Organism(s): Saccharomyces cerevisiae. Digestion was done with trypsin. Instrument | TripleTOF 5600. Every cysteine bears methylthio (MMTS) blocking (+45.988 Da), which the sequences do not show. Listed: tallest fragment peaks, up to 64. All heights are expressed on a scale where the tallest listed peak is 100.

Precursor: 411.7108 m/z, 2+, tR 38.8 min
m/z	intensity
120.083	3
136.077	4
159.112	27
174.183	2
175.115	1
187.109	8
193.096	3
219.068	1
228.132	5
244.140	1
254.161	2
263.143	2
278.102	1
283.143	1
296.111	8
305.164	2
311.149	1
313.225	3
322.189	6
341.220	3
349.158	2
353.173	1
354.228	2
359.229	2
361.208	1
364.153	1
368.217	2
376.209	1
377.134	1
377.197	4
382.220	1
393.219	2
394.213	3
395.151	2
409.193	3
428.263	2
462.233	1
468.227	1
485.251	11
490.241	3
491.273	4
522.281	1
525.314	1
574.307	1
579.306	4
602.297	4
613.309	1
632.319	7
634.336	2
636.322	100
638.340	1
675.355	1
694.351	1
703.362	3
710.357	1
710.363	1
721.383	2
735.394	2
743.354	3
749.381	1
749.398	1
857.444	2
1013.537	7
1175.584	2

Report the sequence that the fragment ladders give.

The neutral mass of the precursor (m/z 411.7108, 2+) is 821.407 Da.

y-ion series, C-terminus onward, starting at 19.018 (water plus a proton):
y2 296.111: +277.093 = maybe C(+45.99) + K, or N + Y; order not shown
y3 409.193: +113.082 = L/I
y4 522.281: +113.088 = L/I
y5 579.306: +57.025 = G
y6 636.322: +57.016 = G
y7 735.394: +99.072 = V
Gap from the last y ion to MH+: 87.02 = S

These singly charged ions give only part of the sequence: SVGGLL[277.093 Da]. Mass does not tell L from I, so L stands for either.

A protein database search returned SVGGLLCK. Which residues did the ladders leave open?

C(+45.99)K weighs 277.092, for the gap of 277.093.
The whole peptide comes to 821.414 Da, against 821.407 measured.

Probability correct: 99%
Fragment ions:
ion	m/z
y2	296.111
y3	409.193
y4	522.281
y5	579.306
y6	636.322
y7	735.394
b2	187.109
y2-H2O	278.102
b4-H2O	283.143
a2	159.112
int(GGLL)	341.220